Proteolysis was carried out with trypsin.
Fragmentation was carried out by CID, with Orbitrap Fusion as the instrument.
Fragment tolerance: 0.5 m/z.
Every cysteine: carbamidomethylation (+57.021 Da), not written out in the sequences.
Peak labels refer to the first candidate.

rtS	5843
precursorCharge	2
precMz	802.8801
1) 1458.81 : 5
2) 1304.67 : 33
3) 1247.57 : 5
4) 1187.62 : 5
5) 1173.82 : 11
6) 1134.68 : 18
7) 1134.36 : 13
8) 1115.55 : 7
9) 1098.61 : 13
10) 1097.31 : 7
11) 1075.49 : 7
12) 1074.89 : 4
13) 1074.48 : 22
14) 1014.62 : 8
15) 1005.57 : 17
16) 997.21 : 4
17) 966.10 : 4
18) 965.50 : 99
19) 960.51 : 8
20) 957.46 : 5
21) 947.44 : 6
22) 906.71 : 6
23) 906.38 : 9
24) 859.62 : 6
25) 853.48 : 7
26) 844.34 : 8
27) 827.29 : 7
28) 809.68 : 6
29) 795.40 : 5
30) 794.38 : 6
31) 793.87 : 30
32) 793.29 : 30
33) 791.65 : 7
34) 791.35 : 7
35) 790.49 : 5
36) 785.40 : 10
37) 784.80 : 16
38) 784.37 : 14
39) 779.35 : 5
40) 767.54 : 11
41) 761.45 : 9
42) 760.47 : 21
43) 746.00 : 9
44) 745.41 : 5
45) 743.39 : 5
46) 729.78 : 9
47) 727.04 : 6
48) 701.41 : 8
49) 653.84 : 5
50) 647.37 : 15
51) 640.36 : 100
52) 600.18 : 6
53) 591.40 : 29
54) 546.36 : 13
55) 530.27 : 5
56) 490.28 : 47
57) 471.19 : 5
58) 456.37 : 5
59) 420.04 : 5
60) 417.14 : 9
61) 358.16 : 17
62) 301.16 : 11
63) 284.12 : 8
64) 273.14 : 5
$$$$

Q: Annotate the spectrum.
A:
490.28 → y4
591.40 → y5 +T
791.35 → y7 +SI
906.38 → y8 +D
1005.57 → y9 +V
1134.68 → y10 +E
1247.57 → y11 +L
1304.67 → y12 +G
746.00 → y13(2+) +W
301.16 → b2 +NW
358.16 → b3 +G
471.19 → b4 +L
600.18 → b5 +E
1014.62 → b9
1115.55 → b10 +T
1458.81 → b13 +PMD
284.12 → b2-NH3
1098.61 → b10-NH3
273.14 → a2
793.87 → parent-H2O(2+)

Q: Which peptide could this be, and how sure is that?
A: NWGLEVDSITPMDK
How sure: 0.99

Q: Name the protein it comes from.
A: Vacuolar import/degradation Vid27 C-terminal domain-containing protein (AB1Y20_023467, A0AB34JGH0), residues 109 to 122.

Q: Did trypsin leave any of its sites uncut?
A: Zero missed sites.

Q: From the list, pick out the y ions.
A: y4, y5, y7, y8, y9, y10, y11, y12 and y13.